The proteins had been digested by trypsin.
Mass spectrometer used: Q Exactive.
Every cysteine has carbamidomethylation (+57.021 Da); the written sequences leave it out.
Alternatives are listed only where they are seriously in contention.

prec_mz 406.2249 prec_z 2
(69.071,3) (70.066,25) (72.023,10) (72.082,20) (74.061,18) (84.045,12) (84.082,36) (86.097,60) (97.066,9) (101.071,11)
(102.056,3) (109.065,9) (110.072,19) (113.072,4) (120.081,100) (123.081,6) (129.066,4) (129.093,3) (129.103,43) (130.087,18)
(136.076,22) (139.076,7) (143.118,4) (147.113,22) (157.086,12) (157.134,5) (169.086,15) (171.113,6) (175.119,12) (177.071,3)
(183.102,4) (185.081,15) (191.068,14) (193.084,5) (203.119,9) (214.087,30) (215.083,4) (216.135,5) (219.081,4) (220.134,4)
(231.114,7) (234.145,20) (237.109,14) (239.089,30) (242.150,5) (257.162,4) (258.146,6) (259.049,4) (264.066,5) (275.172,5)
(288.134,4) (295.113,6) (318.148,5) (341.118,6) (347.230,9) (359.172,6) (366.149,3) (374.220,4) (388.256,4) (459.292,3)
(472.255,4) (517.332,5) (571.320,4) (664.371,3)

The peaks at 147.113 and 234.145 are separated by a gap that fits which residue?
The peaks are 87.032 apart, matching serine (S) with residue mass 87.032.

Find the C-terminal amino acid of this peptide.
It is lysine (K).

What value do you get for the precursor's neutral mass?
Using (m/z − 1.00728) × 2, the mass is 810.435 Da.

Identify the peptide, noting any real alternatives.
1) FM[Oxidation]AVLSK (0.99)

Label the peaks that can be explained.
y1+: 147.113
y2+: 234.145
y3+: 347.230
y5+: 517.332
y6+: 664.371
b2+: 295.113
b3+: 366.149
y1-H2O+: 129.103
y1-NH3+: 130.087
y2-H2O+: 216.135
b2-CH4SO+: 231.114
int. M[Oxidation]AV: 318.148
immonium V: 72.082
immonium K-NH3: 84.082
immonium L/I: 86.097
immonium F: 120.081

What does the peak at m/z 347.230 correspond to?
Peak at m/z 347.230, assigned y3+: the last 3 residues (LSK), charge 1+.

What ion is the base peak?
The signal at m/z 120.081 is annotated immonium F: the immonium ion of phenylalanine.

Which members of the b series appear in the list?
b2 and b3.